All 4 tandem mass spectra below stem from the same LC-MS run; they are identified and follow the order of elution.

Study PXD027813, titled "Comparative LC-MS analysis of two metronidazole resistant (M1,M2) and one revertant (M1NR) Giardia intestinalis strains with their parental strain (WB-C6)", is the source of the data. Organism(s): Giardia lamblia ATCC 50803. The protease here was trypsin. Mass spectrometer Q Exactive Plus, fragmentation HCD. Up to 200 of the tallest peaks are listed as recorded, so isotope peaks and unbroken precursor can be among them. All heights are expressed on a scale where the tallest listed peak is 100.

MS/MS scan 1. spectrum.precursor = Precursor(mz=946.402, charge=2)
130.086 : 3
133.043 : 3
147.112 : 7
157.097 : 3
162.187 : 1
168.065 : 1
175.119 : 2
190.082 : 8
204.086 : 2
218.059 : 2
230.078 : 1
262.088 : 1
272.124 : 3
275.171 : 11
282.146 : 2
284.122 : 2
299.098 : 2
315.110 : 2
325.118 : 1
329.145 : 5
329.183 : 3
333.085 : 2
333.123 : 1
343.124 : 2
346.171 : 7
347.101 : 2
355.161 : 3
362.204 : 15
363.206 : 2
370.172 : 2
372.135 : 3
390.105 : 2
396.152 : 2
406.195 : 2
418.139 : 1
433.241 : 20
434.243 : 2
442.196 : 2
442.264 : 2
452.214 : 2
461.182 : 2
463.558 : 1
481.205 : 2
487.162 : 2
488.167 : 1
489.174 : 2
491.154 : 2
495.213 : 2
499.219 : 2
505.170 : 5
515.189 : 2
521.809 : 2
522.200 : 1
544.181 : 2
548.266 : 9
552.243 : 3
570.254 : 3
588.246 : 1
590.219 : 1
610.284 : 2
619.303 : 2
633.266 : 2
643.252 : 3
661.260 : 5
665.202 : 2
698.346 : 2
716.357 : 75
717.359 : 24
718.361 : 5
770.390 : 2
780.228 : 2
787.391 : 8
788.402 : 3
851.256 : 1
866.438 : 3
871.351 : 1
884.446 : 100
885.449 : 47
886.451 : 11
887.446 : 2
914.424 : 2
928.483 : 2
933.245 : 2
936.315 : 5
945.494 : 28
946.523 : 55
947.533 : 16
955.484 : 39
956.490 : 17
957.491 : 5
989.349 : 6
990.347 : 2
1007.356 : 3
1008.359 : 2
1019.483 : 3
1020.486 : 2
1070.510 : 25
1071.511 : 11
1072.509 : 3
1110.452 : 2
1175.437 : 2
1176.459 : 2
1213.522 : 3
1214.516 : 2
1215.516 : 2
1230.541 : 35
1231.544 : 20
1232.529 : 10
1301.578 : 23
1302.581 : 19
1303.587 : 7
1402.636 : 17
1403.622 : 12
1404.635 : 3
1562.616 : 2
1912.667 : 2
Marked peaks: 130.086 (y(1)-NH3) | 133.043 (immonium C(cam)) | 147.112 (y(1)) | 157.097 (b(2)) | 218.059 (int(GC[+57.0215])) | 262.088 (int(C[+57.0215]T)) | 272.124 (b(3)) | 275.171 (y(3)) | 284.122 (int(DAP)) | 315.110 (int(C[+57.0215]TA-H2O)) | 329.145 (b(4)) | 333.085 (int(DGC[+57.0215])) | 333.123 (int(C[+57.0215]TA)) | 347.101 (int(AC[+57.0215]D)) | 355.161 (int(DAPA)) | 362.204 (y(4)) | 363.206 (y(4) isotope) | 418.139 (int(AC[+57.0215]DA)) | 433.241 (y(5)) | 434.243 (y(5) isotope) | 442.196 (int(PADAS)) | 452.214 (int(PAPAD)) | 461.182 (a(5)) | 489.174 (b(5)) | 548.266 (y(6)) | 590.219 (b(6)) | 619.303 (y(7)) | 633.266 (a(7)) | 643.252 (b(7)-H2O) | 661.260 (b(7)) | 698.346 (y(8)-H2O) | 716.357 (y(8)) | 717.359 (y(8) isotope) | 718.361 (y(8) 2nd isotope) | 787.391 (y(9)) | 866.438 (y(10)-H2O) | 884.446 (y(10)) | 885.449 (y(10) isotope) | 886.451 (y(10) 2nd isotope) | 887.446 (y(10) 3rd isotope) | 936.315 (b(9)) | 955.484 (y(11)) | 956.490 (y(11) isotope) | 957.491 (y(11) 2nd isotope) | 989.349 (b(10)-H2O) | 990.347 (b(10)-H2O isotope) | 1007.356 (b(10)) | 1008.359 (b(10) isotope) | 1070.510 (y(12)) | 1071.511 (y(12) isotope) | 1072.509 (y(12) 2nd isotope) | 1175.437 (b(12)) | 1213.522 (y(13)-NH3) | 1214.516 (y(13)-NH3 isotope) | 1215.516 (y(13)-NH3 2nd isotope) | 1230.541 (y(13)) | 1231.544 (y(13) isotope) | 1301.578 (y(14)) | 1302.581 (y(14) isotope) | 1303.587 (y(14) 2nd isotope) | 1402.636 (y(15))
Likeliest peptide: GVDGC[+57.0215]TAC[+57.0215]DAPAPADASGAK as its M+1 isotope - 99%
Formula: C74H119N23O31S2
Species: Giardia intestinalis
Measured neutral mass: 1890.789 Da (M+1 peak)

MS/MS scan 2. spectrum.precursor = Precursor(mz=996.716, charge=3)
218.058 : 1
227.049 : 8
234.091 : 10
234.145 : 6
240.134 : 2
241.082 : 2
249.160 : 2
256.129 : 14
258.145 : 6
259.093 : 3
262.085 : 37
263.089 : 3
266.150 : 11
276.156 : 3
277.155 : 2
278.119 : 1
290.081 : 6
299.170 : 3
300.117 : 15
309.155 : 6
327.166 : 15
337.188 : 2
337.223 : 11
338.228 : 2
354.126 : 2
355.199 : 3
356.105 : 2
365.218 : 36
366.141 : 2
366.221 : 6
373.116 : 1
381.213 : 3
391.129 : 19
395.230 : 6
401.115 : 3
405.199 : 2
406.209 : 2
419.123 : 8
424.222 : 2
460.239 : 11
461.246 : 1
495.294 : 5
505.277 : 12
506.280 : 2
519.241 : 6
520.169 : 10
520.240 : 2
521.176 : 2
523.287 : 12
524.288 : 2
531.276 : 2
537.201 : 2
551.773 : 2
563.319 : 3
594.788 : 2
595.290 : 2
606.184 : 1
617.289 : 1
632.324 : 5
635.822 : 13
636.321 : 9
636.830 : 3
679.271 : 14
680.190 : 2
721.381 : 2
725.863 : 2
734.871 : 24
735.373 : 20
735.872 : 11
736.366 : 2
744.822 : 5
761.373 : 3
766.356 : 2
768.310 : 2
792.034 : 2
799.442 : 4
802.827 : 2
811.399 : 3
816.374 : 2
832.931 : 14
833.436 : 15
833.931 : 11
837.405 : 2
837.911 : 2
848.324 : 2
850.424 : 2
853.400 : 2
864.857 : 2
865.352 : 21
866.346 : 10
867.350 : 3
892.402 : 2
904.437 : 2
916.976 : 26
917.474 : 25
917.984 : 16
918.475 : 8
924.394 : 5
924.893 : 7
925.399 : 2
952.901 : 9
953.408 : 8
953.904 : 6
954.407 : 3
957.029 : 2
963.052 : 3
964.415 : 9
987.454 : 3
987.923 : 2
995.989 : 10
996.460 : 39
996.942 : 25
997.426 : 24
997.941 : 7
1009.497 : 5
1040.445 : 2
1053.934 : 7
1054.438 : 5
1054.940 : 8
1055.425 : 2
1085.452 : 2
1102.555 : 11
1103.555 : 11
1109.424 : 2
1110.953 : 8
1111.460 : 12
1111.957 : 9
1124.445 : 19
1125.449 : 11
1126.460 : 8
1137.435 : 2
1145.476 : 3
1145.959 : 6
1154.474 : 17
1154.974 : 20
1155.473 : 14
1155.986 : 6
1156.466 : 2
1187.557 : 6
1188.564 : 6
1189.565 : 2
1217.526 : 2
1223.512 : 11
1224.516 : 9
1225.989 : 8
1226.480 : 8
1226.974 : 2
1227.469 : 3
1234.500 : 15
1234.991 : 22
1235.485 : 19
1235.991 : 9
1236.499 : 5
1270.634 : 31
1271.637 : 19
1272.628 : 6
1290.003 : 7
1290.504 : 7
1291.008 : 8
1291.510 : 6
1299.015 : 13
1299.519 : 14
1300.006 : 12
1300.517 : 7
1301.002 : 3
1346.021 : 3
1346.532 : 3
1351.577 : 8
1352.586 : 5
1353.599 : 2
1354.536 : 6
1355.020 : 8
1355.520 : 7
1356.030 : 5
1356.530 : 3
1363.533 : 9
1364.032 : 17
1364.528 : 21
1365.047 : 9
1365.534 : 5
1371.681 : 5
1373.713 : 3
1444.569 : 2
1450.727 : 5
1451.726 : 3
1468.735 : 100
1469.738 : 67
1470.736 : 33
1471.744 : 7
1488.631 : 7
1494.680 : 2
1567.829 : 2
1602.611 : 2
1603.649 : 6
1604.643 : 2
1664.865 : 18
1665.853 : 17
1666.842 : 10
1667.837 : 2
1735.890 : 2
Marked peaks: 234.091 (a(2)) | 258.145 (y(2)-H2O) | 262.085 (b(2)) | 263.089 (b(2) isotope) | 276.156 (y(2)) | 373.116 (b(3)-H2O) | 391.129 (b(3)) | 401.115 (int(C[+57.0215]EE-H2O)) | 405.199 (y(3)) | 419.123 (int(C[+57.0215]EE)) | 519.241 (y(4)) | 520.169 (b(4)) | 520.240 (y(4) isotope) | 521.176 (b(4) isotope) | 679.271 (y(5)) | 680.190 (b(5)) | 744.822 (y(11)++) | 848.324 (y(6)-NH3) | 865.352 (y(6)) | 866.346 (y(21)+++) | 924.394 (y(14)++) | 924.893 (y(14)++ isotope) | 925.399 (y(14)++ 2nd isotope) | 952.901 (y(15)++) | 953.408 (y(15)++ isotope) | 953.904 (y(15)++ 2nd isotope) | 954.407 (y(15)++ 3rd isotope) | 964.415 (y(7)) | 987.923 (y(16)-NH3++) | 1053.934 (y(17)++) | 1054.438 (y(17)++ isotope) | 1054.940 (y(17)++ 2nd isotope) | 1110.953 (y(18)++) | 1111.460 (y(18)++ isotope) | 1111.957 (y(18)++ 2nd isotope) | 1124.445 (y(8)) | 1125.449 (y(8) isotope) | 1126.460 (y(8) 2nd isotope) | 1145.476 (y(19)-H2O++) | 1145.959 (y(19)-NH3++) | 1154.474 (y(19)++) | 1154.974 (y(19)++ isotope) | 1155.473 (y(19)++ 2nd isotope) | 1223.512 (y(9)) | 1224.516 (y(9) isotope) | 1225.989 (y(20)-NH3++) | 1226.480 (y(20)-NH3++ isotope) | 1226.974 (y(20)-NH3++ 2nd isotope) | 1227.469 (y(20)-NH3++ 3rd isotope) | 1234.500 (y(20)++) | 1234.991 (y(20)++ isotope) | 1235.485 (y(20)++ 2nd isotope) | 1235.991 (y(20)++ 3rd isotope) | 1290.003 (y(21)-H2O++) | 1290.504 (y(21)-H2O++ isotope) | 1291.008 (y(21)-H2O++ 2nd isotope) | 1291.510 (y(21)-H2O++ 3rd isotope) | 1299.015 (y(21)++) | 1299.519 (y(21)++ isotope) | 1351.577 (y(10)) | 1352.586 (y(10) isotope) | 1353.599 (y(10) 2nd isotope) | 1354.536 (y(22)-H2O++) | 1355.020 (y(22)-NH3++) | 1355.520 (y(22)-NH3++ isotope) | 1356.030 (y(22)-NH3++ 2nd isotope) | 1356.530 (y(22)-NH3++ 3rd isotope) | 1363.533 (y(22)++) | 1364.032 (y(22)++ isotope) | 1364.528 (y(22)++ 2nd isotope) | 1488.631 (y(11)) | 1603.649 (y(12)) | 1604.643 (y(12) isotope)
Likeliest peptide: TC[+57.0215]EEC[+57.0215]SNDSGPFDHQVC[+57.0215]VWC[+57.0215]NEEK as its M+1 isotope - 99%
Formula: C120H175N35O47S4
Species: Giardia intestinalis
Measured neutral mass: 2987.126 Da (M+1 peak)

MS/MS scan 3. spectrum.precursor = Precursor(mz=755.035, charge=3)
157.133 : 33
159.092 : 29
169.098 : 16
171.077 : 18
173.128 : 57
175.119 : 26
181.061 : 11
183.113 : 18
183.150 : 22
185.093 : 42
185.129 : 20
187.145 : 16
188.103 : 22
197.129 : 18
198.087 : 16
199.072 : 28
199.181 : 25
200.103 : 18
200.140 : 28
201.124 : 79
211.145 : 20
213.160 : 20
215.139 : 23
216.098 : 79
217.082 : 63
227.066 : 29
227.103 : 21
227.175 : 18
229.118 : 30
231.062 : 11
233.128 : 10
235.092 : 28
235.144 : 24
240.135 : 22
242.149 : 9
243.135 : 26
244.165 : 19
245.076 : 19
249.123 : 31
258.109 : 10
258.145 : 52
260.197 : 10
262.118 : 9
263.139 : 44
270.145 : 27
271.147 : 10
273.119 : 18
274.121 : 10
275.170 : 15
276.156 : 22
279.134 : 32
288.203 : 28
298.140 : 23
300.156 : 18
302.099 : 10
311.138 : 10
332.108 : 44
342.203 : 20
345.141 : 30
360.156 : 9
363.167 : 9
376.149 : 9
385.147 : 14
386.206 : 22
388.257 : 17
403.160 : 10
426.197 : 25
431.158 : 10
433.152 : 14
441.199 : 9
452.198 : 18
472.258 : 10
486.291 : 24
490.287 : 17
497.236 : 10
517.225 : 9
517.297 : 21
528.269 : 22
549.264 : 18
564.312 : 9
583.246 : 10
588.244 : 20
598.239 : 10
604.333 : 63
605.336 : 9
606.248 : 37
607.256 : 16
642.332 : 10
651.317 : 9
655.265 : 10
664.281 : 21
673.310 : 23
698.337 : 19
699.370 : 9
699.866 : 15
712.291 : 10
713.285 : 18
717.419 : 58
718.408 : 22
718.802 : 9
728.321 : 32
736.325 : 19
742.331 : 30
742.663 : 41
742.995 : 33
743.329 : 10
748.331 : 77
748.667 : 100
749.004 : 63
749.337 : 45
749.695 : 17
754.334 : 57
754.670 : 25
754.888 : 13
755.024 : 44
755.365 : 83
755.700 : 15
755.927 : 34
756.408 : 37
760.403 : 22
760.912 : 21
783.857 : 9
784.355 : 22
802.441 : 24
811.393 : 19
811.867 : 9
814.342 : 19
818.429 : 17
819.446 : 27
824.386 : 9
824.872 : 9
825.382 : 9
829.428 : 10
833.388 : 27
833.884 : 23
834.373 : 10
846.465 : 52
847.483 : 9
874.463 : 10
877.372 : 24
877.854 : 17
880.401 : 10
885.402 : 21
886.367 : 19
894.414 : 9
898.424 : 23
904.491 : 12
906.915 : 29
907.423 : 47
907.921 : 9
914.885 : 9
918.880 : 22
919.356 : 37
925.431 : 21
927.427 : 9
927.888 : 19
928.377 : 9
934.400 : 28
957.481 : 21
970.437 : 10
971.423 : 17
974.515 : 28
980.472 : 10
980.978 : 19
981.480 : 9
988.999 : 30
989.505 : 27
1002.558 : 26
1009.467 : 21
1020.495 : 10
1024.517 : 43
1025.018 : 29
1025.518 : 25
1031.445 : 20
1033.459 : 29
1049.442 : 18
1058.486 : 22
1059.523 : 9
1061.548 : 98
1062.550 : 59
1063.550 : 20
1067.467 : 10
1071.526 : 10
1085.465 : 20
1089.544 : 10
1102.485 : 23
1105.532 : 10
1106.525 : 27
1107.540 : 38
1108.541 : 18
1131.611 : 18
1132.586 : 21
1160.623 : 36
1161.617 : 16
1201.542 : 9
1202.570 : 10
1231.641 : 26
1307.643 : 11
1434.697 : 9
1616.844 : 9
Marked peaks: 240.135 (int(AVS-H2O)) | 249.123 (a(2)) | 258.145 (int(AVS)) | 260.197 (y(2)) | 298.140 (int(PEA)) | 345.141 (int(SQE)) | 360.156 (b(3)-H2O) | 363.167 (int(FTN)) | 386.206 (int(QAVS)) | 388.257 (y(3)) | 426.197 (int(PEAQ)) | 497.236 (int(PEAQA)) | 517.297 (y(4)) | 588.244 (b(5)-H2O) | 604.333 (y(5)) | 605.336 (y(5) isotope) | 606.248 (b(5)) | 607.256 (b(5) isotope) | 717.419 (y(6)) | 814.342 (b(7)-H2O) | 829.428 (y(7)-NH3) | 846.465 (y(7)) | 886.367 (b(8)-NH3) | 957.481 (y(8)-NH3) | 974.515 (y(8)) | 1031.445 (b(9)) | 1061.548 (y(9)) | 1062.550 (y(9) isotope) | 1063.550 (y(9) 2nd isotope) | 1085.465 (b(10)-NH3) | 1102.485 (b(10)) | 1160.623 (y(10)) | 1161.617 (y(10) isotope) | 1201.542 (b(11)) | 1231.641 (y(11))
Likeliest peptide: EFTNNPEAQAVSQELSEQIK as its M+1 isotope - 90%
Formula: C96H152N26O37
Species: Giardia intestinalis
Measured neutral mass: 2262.083 Da (M+1 peak)

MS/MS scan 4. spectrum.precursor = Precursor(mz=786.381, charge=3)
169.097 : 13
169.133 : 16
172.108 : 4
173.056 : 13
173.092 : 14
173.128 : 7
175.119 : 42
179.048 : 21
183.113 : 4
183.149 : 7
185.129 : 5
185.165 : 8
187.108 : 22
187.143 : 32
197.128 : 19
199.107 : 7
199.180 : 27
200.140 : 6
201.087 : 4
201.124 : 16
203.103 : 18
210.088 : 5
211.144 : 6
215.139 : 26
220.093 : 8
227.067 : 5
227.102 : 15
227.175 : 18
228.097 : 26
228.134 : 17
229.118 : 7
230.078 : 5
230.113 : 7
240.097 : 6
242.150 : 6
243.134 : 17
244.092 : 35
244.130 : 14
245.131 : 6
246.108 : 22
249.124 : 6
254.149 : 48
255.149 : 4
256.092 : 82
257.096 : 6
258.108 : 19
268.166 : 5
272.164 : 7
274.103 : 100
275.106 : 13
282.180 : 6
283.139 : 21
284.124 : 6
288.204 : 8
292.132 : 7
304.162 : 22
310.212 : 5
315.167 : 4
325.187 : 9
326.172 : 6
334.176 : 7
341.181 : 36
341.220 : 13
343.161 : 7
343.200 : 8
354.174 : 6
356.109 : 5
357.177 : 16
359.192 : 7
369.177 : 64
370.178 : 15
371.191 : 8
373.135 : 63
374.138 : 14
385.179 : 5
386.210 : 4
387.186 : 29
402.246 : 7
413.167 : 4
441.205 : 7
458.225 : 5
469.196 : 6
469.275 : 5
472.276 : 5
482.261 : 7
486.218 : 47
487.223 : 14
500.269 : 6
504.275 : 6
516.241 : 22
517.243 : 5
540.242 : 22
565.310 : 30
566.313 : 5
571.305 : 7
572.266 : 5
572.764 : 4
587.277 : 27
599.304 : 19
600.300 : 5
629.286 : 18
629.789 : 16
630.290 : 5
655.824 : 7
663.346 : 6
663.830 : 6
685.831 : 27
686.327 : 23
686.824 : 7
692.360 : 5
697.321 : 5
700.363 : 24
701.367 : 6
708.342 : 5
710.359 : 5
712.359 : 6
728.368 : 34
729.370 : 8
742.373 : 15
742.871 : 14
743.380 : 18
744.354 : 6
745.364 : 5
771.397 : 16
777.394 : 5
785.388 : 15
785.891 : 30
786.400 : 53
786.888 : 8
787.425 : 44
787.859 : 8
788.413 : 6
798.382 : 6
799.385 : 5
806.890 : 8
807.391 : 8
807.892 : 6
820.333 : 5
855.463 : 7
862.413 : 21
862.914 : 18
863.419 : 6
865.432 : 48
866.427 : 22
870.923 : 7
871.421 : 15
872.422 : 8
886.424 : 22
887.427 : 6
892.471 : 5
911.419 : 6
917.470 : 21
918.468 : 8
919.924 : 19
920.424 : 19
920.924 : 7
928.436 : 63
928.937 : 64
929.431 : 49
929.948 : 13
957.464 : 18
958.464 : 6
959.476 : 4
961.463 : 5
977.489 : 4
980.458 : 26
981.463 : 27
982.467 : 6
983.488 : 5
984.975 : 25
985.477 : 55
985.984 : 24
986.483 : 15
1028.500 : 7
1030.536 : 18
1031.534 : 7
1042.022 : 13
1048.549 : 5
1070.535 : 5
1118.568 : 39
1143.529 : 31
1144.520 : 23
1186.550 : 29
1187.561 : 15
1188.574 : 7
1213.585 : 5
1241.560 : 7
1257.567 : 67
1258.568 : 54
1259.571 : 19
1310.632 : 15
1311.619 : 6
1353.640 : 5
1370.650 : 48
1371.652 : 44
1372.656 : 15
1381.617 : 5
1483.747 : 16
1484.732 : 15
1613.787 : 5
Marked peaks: 173.056 (b(2)) | 175.119 (y(1)) | 187.143 (int(TL-CO)) | 197.128 (int(TL-H2O)) | 199.180 (int(LI-CO)) | 200.140 (int(IN-CO)) | 201.124 (int(ID-CO)) | 215.139 (int(TL)) | 227.175 (int(LI)) | 228.134 (int(IN)) | 229.118 (int(ID)) | 230.113 (int(QE-CO)) | 240.097 (int(QE-H2O)) | 243.134 (int(EI)) | 244.092 (int(DQ)) | 246.108 (a(3)) | 256.092 (b(3)-H2O) | 257.096 (b(3)-H2O isotope) | 258.108 (int(QE)) | 274.103 (b(3)) | 275.106 (b(3) isotope) | 288.204 (y(2)) | 341.220 (int(IIN)) | 357.177 (int(IDQ)) | 359.192 (a(4)) | 369.177 (b(4)-H2O) | 370.178 (b(4)-H2O isotope) | 371.191 (int(QEI)) | 373.135 (int(DQE)) | 374.138 (int(DQE) isotope) | 387.186 (b(4)) | 402.246 (y(3)) | 472.276 (a(5)) | 482.261 (b(5)-H2O) | 486.218 (int(IDQE)) | 487.223 (int(IDQE) isotope) | 500.269 (b(5)) | 565.310 (y(4)) | 566.313 (y(4) isotope) | 572.266 (y(8)++) | 572.764 (y(8)++ isotope) | 629.286 (y(9)++) | 629.789 (y(9)++ isotope) | 630.290 (y(9)++ 2nd isotope) | 685.831 (y(10)++) | 686.327 (y(10)++ isotope) | 686.824 (y(10)++ 2nd isotope) | 728.368 (y(5)) | 729.370 (y(5) isotope) | 742.373 (y(11)++) | 742.871 (y(11)++ isotope) | 743.380 (y(11)++ 2nd isotope) | 798.382 (y(12)-NH3++) | 806.890 (y(12)++) | 807.391 (y(12)++ isotope) | 807.892 (y(12)++ 2nd isotope) | 862.413 (y(13)-NH3++) | 862.914 (y(13)-NH3++ isotope) | 863.419 (y(13)-NH3++ 2nd isotope) | 865.432 (y(6)) | 870.923 (y(13)++) | 871.421 (y(13)++ isotope) | 919.924 (y(14)-NH3++) | 920.424 (y(14)-NH3++ isotope) | 920.924 (y(14)-NH3++ 2nd isotope) | 928.436 (y(14)++) | 928.937 (y(14)++ isotope) | 980.458 (y(7)) | 981.463 (y(7) isotope) | 982.467 (y(7) 2nd isotope) | 984.975 (y(15)++) | 985.477 (b(9)) | 986.483 (b(9) isotope) | 1143.529 (y(8)) | 1257.567 (y(9)) | 1258.568 (y(9) isotope) | 1259.571 (y(9) 2nd isotope) | 1370.650 (y(10)) | 1371.652 (y(10) isotope) | 1372.656 (y(10) 2nd isotope) | 1483.747 (y(11))
Likeliest peptide: DGTLIDQEIINYDHYYNIR as its M+2 isotope - 99%
Formula: C105H155N27O35
Species: Giardia intestinalis
Measured neutral mass: 2356.121 Da (M+2 peak)